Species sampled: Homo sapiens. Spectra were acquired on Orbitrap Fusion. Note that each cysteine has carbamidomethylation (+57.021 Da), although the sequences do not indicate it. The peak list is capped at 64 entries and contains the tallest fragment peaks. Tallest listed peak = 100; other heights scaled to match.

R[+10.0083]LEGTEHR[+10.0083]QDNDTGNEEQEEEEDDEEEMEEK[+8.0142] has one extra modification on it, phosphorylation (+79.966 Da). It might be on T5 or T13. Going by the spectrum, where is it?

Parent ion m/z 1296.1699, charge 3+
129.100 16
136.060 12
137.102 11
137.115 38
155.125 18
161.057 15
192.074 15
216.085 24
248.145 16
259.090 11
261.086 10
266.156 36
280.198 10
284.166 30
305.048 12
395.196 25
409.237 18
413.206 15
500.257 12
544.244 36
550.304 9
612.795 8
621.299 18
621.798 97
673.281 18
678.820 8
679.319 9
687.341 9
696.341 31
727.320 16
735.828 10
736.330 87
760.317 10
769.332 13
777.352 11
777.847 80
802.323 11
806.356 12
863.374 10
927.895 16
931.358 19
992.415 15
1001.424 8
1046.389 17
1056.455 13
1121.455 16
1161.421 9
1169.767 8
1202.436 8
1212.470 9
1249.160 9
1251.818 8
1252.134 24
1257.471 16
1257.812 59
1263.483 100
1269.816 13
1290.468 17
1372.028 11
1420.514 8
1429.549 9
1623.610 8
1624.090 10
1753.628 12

Placement on T13 fits b10++ at 621.798, b6+ at 696.341 and b12++ at 736.330; placement on T5 does not. Site: T13. Peptide: R[+10.0083]LEGTEHR[+10.0083]QDNDT[+79.9663]GNEEQEEEEDDEEEMEEK[+8.0142].

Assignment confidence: confident
Identified fragments: p-H3PO4+++ 1263.483, b10++ 621.798, b12++ 736.330, b13-H3PO4++ 777.847, y1-H2O+ 137.115, y4+ 544.244, y2-H2O+ 266.156, b6+ 696.341, y2+ 284.166, y3-H2O+ 395.196, y7+ 931.358, y5+ 673.281, b3+ 409.237, y1+ 155.125, y10+ 1290.468, y8+ 1046.389, b12-H2O++ 727.320, b16-H3PO4++ 927.895, y3+ 413.206, b17-H3PO4++ 992.415, b18-H3PO4++ 1056.455, b14-H3PO4++ 806.356, b8++ 500.257, EE internal 259.090, b23-H3PO4++ 1372.028, y6+ 802.323, b15-H3PO4++ 863.374, EM internal 261.086, b2+ 280.198, b24-H3PO4++ 1429.549, y9+ 1161.421, b6-NH3+ 679.319, b11++ 678.820, b10-H2O++ 612.795